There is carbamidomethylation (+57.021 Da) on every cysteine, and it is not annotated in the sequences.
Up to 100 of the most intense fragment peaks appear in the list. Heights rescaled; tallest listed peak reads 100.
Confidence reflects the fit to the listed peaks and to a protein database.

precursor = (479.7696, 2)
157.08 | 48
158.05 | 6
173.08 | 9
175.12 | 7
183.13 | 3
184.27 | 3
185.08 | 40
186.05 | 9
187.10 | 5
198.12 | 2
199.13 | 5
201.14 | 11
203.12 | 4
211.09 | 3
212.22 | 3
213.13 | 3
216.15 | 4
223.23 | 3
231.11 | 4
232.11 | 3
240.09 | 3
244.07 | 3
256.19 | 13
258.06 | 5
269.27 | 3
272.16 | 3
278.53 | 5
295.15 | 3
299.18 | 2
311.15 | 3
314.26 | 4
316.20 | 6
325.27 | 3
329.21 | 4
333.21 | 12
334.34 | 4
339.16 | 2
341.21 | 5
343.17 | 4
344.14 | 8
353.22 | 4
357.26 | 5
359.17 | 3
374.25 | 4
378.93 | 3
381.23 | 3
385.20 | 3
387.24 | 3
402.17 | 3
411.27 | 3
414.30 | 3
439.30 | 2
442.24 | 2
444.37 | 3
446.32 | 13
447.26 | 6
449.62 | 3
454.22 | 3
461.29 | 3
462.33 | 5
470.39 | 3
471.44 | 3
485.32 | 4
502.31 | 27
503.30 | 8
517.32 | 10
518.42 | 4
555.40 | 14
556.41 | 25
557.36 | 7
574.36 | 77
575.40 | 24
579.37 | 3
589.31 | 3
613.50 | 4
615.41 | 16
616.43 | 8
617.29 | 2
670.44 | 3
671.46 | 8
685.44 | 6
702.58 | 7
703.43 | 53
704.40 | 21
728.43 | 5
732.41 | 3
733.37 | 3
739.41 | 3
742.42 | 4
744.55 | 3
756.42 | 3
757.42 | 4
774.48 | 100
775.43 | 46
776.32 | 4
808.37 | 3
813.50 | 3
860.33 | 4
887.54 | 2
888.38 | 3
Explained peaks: 175.12 (y1 +R) | 333.21 (y3 +TG) | 446.32 (y4 +I) | 517.32 (y5 +A) | 574.36 (y6 +G) | 703.43 (y7 +E) | 774.48 (y8 +A) | 887.54 (y9 +L) | 185.08 (b2 +AL) | 256.19 (b3 +A) | 385.20 (b4 +E) | 442.24 (b5 +G) | 316.20 (y3-NH3) | 556.41 (y6-H2O) | 757.42 (y8-NH3) | 157.08 (a2) | 357.26 (a4) | 518.42 (y5 M+1) | 575.40 (y6 M+1) | 704.40 (y7 M+1) | 775.43 (y8 M+1)
Match: ALAEGAITGR
Estimated confidence: toss-up, 60%
Not ruled out: LAAEAEAKR (long shot, 30%); ALASIEAQR (long shot, 10%)
More than one peptide fits the precursor and some of the fragments.
Neutral mass: 957.525 Da

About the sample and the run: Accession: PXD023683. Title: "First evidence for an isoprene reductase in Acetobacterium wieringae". Sample details: organism: enrichment culture (Acetobacterium wieringae and Comamonas sp.); material: cells; medium: H2/bicarbonate minimal medium; treatment: isoprene; time: 10 days. The protein sample was treated with trypsin for digestion. Fragmentation by HCD; spectra measured on Orbitrap Fusion Lumos. Fragment masses are of low resolution, good to about 0.5 m/z.